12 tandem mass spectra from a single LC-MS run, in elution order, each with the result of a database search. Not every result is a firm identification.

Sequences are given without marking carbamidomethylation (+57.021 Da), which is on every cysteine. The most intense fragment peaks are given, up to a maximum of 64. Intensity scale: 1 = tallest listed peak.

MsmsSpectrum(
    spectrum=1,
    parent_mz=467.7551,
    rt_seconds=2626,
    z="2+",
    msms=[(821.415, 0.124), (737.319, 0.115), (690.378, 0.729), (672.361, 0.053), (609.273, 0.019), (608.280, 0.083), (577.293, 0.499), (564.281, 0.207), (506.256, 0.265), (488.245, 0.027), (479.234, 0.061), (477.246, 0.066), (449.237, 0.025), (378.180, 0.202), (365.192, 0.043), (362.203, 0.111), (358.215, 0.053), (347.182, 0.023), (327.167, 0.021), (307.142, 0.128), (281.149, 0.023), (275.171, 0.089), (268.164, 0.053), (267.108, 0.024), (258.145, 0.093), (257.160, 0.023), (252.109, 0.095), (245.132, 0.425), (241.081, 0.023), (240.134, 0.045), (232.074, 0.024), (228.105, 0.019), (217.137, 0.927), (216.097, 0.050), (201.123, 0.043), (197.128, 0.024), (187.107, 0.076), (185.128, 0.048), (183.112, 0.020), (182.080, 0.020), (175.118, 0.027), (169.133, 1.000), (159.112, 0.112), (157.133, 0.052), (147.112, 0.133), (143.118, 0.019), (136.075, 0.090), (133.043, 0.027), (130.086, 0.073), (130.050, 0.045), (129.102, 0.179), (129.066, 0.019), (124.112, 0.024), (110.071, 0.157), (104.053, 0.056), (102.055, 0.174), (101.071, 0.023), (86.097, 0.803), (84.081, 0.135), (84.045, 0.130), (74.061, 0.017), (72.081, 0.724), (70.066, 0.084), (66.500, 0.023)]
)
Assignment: LMLAGSSQK (99%)
Formula: C39H71N11O13S | Intensity explained: 56%
Ions assigned: imm Q-NH3 84.045, imm K-NH3 84.081, imm L/I 86.097, imm Q 101.071, imm M 104.053, int. AG 129.066, y1-H2O 129.102, y1-NH3 130.086, y1 147.112, int. LA-CO 157.133, int. LA 185.128, int. SQ 216.097, a2 217.137, b2 245.132, y2-H2O 257.160, y2-NH3 258.145, y2 275.171, b3 358.215, y3 362.203, y4 449.237, y5-H2O 488.245, y5 506.256, y6 577.293, y7-H2O 672.361, y7 690.378, y8 821.415

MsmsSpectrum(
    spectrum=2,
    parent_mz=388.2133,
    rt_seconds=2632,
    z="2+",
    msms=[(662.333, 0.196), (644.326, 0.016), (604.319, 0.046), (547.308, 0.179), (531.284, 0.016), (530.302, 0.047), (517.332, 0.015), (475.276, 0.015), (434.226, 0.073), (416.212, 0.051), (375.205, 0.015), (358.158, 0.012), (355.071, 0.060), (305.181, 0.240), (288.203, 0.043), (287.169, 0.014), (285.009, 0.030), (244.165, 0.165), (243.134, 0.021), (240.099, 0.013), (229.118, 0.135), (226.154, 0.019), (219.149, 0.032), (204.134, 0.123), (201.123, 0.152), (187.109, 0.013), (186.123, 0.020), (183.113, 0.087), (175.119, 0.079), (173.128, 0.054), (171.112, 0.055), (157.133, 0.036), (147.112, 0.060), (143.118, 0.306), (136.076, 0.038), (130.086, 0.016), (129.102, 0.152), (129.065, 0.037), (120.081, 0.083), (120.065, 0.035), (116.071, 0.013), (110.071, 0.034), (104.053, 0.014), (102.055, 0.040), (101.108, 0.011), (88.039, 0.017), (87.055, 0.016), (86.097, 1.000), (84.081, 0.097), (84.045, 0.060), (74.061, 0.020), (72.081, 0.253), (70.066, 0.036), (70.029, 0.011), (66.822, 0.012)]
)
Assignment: LDLETGK (65%) / IDLETGK (35%)
The sequence fits with Ile and with Leu.
Ions assigned (best match): imm T 74.061, imm E-H2O 84.045, imm K-NH3 84.081, imm L/I 86.097, imm D 88.039, imm K 101.108, imm E 102.055, y1-H2O 129.102, y1-NH3 130.086, y1 147.112, y2-H2O 186.123, y2-NH3 187.109, a2 201.123, y2 204.134, b2 229.118, int. LE 243.134, y3-H2O 287.169, y3 305.181, int. DLE 358.158, y4-H2O 416.212, y4 434.226, y5 547.308, y6-H2O 644.326, y6 662.333

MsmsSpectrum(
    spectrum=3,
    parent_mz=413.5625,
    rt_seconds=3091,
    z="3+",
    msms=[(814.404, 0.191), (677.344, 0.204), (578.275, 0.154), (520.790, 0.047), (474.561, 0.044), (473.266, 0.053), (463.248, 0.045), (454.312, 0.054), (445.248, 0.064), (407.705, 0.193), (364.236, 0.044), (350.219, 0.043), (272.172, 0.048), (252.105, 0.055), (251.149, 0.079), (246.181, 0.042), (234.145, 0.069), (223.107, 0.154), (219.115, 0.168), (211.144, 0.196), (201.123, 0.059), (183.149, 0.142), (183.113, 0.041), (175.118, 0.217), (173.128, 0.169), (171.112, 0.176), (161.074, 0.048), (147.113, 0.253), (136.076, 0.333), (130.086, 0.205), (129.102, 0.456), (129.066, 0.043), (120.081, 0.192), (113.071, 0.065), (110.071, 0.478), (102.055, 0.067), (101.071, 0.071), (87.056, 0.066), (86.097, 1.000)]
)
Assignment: TPLLHVDQTSK (99%)
Formula: C54H91N15O18 | Intensity explained: 67% | Protein's organism: Plasmodium berghei
Ions assigned: imm L/I 86.097, imm Q 101.071, imm H 110.071, y1-H2O 129.102, y1-NH3 130.086, y1 147.113, a2 171.112, int. PL-CO 183.149, int. PL 211.144, y2 234.145, int. LH 251.149, int. LHV 350.219, int. LLH 364.236, y7^2 407.705, y4 463.248, y9^2 520.790, y5 578.275, y6 677.344, y7 814.404

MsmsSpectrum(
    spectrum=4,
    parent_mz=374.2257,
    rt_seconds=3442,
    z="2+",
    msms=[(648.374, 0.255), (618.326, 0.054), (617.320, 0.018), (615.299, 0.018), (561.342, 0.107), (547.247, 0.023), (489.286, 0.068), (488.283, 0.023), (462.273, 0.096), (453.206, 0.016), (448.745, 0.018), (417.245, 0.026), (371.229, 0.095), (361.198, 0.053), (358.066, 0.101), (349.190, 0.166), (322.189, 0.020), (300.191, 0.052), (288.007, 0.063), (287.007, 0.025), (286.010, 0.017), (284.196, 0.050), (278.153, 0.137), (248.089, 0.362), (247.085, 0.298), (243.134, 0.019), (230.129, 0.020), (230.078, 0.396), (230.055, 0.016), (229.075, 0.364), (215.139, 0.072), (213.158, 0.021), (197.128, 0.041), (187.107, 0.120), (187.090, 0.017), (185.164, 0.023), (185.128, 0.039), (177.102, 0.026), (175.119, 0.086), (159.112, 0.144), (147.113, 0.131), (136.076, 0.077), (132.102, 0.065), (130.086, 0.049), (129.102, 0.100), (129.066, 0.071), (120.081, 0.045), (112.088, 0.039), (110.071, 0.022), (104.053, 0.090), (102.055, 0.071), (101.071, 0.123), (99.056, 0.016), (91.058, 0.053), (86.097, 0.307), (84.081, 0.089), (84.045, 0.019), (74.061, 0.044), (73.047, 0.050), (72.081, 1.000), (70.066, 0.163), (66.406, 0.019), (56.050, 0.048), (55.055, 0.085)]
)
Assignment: VSVIAMK (99%)
Formula: C33H62N8O9S | Intensity explained: 48%
Ions assigned: imm V 72.081, imm K-NH3 84.081, imm L/I 86.097, imm M 104.053, y1-H2O 129.102, y1-NH3 130.086, y1 147.113, a2 159.112, int. IA 185.128, int. VI-CO 185.164, b2 187.107, int. VI 213.158, y2 278.153, int. VIA 284.196, int. SVI 300.191, y3 349.190, int. SVIA 371.229, y4 462.273, y5 561.342, y6 648.374

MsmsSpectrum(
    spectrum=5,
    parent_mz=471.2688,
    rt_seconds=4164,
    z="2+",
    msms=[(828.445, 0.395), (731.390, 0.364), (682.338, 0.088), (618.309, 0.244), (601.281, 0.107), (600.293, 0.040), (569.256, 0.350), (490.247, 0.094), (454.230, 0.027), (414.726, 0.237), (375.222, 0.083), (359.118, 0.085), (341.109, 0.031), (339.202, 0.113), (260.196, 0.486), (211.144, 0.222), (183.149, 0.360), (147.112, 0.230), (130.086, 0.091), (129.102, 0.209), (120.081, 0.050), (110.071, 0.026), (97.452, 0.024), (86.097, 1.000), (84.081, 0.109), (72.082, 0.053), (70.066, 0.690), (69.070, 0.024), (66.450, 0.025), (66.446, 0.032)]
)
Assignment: IPLQDDLK (99%)
Formula: C42H72N10O14 | Intensity explained: 96%
Ions assigned: imm P 70.066, imm K-NH3 84.081, imm L/I 86.097, y1-H2O 129.102, y1-NH3 130.086, y1 147.112, a2 183.149, b2 211.144, y2 260.196, int. PLQ 339.202, int. QDD 359.118, y3 375.222, y7^2 414.726, int. PLQD 454.230, y4 490.247, int. PLQDD 569.256, y5-H2O 600.293, y5-NH3 601.281, y5 618.309, b6 682.338, y6 731.390, y7 828.445

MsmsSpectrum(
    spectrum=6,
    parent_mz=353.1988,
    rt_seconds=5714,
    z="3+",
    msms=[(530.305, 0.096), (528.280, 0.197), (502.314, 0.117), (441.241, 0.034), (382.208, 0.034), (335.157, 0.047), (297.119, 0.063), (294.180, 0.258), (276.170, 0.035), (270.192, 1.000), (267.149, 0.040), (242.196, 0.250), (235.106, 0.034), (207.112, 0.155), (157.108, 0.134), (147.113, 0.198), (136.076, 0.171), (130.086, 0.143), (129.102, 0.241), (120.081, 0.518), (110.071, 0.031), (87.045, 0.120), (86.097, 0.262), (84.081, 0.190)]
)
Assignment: RIPYSFFK (99%)
Formula: C53H76N12O11 | Intensity explained: 88%
Ions assigned: imm K-NH3 84.081, imm L/I 86.097, imm F 120.081, y1-H2O 129.102, y1-NH3 130.086, imm Y 136.076, y1 147.113, int. SF-CO 207.112, int. SF 235.106, a2 242.196, b2 270.192, y2-H2O 276.170, y2 294.180, a4 502.314, y4 528.280, b4 530.305

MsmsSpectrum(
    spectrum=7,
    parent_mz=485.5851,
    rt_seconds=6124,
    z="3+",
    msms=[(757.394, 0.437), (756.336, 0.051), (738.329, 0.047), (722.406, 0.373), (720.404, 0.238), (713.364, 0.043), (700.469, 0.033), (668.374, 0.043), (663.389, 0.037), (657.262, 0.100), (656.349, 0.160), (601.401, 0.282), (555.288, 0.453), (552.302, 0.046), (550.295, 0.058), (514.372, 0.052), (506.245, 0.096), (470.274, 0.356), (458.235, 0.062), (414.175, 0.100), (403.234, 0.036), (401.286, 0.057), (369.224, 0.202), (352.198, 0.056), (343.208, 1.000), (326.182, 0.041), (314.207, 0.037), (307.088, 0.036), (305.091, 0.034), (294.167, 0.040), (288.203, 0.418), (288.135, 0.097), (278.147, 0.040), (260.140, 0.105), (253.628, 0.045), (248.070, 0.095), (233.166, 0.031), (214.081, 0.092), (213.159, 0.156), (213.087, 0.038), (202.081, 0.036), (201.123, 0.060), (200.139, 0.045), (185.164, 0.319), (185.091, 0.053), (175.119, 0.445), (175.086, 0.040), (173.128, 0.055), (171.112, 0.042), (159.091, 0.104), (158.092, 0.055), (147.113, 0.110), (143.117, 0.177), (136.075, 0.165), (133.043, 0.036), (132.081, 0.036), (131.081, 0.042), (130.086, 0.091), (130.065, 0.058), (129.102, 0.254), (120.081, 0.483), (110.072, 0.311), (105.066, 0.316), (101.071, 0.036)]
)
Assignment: GLSNACALLPDPAR (90%)
Formula: C61H103N19O20S | Intensity explained: 27%
Ions assigned: imm C(cam) 133.043, a2 143.117, y1-NH3 158.092, b2 171.112, y1 175.119, y5^2 278.147, y3-NH3 326.182, y3 343.208, y4 458.235, y5 555.288, b7-NH3 657.262, y6 668.374
Likely interfering peptide: RHPDYSVSLLLR (3+), giving y2 288.203, b2 294.167, y3 401.286, b4 506.245, y4 514.372, y5 601.401, y6 700.469, b6 756.336

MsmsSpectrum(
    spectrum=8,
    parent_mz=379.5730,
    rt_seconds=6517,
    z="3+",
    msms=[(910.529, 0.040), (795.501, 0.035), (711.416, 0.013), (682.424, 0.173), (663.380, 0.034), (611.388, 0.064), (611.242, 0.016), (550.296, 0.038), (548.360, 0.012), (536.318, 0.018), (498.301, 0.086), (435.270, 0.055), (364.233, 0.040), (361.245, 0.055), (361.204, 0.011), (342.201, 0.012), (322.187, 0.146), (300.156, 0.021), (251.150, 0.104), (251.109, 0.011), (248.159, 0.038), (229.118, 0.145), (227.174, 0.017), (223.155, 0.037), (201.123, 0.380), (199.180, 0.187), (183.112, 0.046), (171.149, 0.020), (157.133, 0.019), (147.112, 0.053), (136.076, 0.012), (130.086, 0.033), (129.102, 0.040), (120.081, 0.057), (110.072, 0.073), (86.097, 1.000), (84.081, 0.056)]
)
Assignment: LLDLAIHITK (99%)
Formula: C53H93N13O14 | Intensity explained: 90% | Protein's organism: Plasmodium berghei
Ions assigned: imm K-NH3 84.081, imm L/I 86.097, imm H 110.072, y1-H2O 129.102, y1-NH3 130.086, y1 147.112, a2 199.180, int. LD-CO 201.123, int. IH-CO 223.155, b2 227.174, int. LD 229.118, y2 248.159, int. IH 251.150, int. DLA 300.156, int. AIH 322.187, b3 342.201, y3 361.245, int. IHI 364.233, int. LAIH 435.270, y4 498.301, y5 611.388, y6 682.424, y7 795.501, y8 910.529

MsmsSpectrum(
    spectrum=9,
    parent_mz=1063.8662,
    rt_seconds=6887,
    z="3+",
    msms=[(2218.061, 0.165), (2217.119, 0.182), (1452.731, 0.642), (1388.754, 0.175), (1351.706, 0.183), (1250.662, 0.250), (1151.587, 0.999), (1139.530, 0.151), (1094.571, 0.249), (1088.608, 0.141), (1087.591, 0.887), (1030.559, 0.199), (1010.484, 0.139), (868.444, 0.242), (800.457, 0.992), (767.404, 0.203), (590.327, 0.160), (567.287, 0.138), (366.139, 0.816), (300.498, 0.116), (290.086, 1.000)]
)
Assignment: HQSTITVNEEGTQAAAVTTVGFM(+15.99)PLSTQVR (90%)
Formula: C135H221N39O48S | Intensity explained: 64%
Ions assigned: b5 567.287, y5 590.327, b7 767.404, y7 800.457, b9 1010.484, y10-CH4SO 1087.591, y9 1094.571, b10 1139.530, y10 1151.587, y11 1250.662, y12 1351.706, y13-CH4SO 1388.754, y13 1452.731

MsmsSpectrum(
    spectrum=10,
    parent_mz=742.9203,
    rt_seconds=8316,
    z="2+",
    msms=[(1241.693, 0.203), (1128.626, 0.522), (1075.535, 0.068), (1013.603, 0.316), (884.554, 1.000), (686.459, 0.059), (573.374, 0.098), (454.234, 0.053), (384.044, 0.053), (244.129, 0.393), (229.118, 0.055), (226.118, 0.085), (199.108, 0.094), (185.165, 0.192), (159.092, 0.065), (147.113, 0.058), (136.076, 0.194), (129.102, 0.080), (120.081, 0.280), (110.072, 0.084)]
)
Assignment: SGVLDEPTIATILR (90%)
Formula: C65H113N17O22 | Intensity explained: 73%
Ions assigned: int. PT 199.108, b3-H2O 226.118, int. LD 229.118, b3 244.129, b5-H2O 454.234, y5 573.374, y6 686.459, y8 884.554, y9 1013.603, y10 1128.626, y11 1241.693

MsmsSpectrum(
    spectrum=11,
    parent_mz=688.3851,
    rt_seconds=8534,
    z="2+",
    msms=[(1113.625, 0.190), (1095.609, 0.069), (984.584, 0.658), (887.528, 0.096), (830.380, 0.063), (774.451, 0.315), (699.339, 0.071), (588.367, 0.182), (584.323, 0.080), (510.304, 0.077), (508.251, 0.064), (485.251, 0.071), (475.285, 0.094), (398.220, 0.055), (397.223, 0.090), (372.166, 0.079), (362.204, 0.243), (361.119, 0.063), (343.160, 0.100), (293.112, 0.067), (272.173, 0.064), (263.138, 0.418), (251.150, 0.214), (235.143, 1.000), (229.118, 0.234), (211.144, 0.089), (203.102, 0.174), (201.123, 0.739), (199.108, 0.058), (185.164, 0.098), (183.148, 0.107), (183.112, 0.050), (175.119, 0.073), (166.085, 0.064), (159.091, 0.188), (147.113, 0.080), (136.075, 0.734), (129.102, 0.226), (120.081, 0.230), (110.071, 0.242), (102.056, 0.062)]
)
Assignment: VYEPLWLIGSAK (99%)
Formula: C67H102N14O17 | Intensity explained: 73% | Protein's organism: Plasmodium berghei
Ions assigned: imm E 102.056, y1-H2O 129.102, imm Y 136.075, y1 147.113, imm W 159.091, int. PL-CO 183.148, y2-NH3 201.123, int. PL 211.144, a2 235.143, b2 263.138, int. YE 293.112, y4 362.204, int. PLW 397.223, y5 475.285, int. PLWL 510.304, y6 588.367, y7 774.451, y8 887.528, y9 984.584, y10-H2O 1095.609, y10 1113.625

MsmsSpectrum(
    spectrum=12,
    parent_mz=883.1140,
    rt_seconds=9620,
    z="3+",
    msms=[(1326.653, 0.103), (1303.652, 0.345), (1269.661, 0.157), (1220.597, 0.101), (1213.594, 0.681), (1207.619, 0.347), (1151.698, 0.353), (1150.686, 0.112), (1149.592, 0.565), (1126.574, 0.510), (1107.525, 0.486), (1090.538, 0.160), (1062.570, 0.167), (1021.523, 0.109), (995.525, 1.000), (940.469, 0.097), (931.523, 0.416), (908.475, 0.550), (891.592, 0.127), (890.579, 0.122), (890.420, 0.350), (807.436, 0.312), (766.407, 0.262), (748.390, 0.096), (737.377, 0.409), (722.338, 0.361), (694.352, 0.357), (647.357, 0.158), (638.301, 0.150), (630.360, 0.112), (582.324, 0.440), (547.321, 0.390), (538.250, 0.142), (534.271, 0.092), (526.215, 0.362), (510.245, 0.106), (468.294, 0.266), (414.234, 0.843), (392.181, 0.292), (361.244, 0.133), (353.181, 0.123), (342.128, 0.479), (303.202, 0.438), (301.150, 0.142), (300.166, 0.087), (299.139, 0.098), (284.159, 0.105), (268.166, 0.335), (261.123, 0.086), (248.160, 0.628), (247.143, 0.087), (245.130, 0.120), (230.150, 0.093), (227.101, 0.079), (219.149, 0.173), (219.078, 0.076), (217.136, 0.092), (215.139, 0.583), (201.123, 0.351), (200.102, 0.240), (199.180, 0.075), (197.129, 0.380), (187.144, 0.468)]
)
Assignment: LTAQPAPSPEDLTLSMSTIM(+15.99)WLTK (99%)
Formula: C117H191N27O38S2 | Intensity explained: 68%
Ions assigned: a2 187.144, b2-H2O 197.129, int. AQ 200.102, int. LS 201.123, b2 215.139, int. SM 219.078, int. PE 227.101, y2-H2O 230.150, y2 248.160, b3-H2O 268.166, int. TAQ 301.150, int. PED 342.128, int. PAPS 353.181, y3 361.244, b4 414.234, int. PSPED 526.215, y4 547.321, b6 582.324, y5-CH4SO 630.360, y5 694.352, b8-H2O 748.390, b8 766.407, y6 807.436, y7 908.475, y8-CH4SO 931.523, y8 995.525, b11 1107.525, y9 1126.574, y10-CH4SO 1149.592, y10 1213.594, b12 1220.597, b13-H2O 1303.652

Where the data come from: enzyme=trypsin. The instrument was Q Exactive Plus.